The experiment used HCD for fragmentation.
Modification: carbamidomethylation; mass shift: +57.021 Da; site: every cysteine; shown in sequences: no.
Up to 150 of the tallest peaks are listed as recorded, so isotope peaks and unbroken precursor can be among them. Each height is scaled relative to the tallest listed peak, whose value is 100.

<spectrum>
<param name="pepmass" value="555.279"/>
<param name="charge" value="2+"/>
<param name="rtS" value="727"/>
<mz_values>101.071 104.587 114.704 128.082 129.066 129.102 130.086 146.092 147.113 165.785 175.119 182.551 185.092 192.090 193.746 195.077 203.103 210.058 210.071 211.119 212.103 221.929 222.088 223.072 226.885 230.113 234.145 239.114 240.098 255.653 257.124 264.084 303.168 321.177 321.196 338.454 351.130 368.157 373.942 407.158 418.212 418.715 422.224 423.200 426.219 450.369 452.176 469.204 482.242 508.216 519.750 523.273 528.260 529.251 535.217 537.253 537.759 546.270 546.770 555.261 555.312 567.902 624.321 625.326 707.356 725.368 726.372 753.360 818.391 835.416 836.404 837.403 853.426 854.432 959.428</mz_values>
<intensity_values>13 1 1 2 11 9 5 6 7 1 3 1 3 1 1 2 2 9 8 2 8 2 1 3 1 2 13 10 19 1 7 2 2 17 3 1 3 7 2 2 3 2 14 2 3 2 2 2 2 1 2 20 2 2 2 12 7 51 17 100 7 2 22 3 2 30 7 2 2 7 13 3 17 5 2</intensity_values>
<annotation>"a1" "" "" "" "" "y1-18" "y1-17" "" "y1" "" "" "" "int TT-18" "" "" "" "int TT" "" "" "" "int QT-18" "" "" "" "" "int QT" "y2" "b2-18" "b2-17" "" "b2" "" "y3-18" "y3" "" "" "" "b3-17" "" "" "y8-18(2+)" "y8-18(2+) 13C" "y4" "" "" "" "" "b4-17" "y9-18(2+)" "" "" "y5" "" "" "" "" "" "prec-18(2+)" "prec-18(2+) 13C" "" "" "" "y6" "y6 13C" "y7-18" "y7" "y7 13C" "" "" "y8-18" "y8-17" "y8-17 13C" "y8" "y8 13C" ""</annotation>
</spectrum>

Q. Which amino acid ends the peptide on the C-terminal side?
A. Lysine, symbol K.

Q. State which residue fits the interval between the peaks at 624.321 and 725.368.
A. Difference 101.047, in line with threonine (T) (residue mass 101.048).

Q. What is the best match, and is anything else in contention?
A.
- QQQTTTTSSK (99%)

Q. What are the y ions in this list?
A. y1, y2, y3, y4, y5, y6, y7 and y8.

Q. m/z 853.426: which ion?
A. That peak, m/z 853.426, is y8: the last 8 residues (QTTTTSSK), charge 1+.

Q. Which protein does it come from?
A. Keratin, type II cytoskeletal 4 (KRT4, P19013), residues 173 to 182.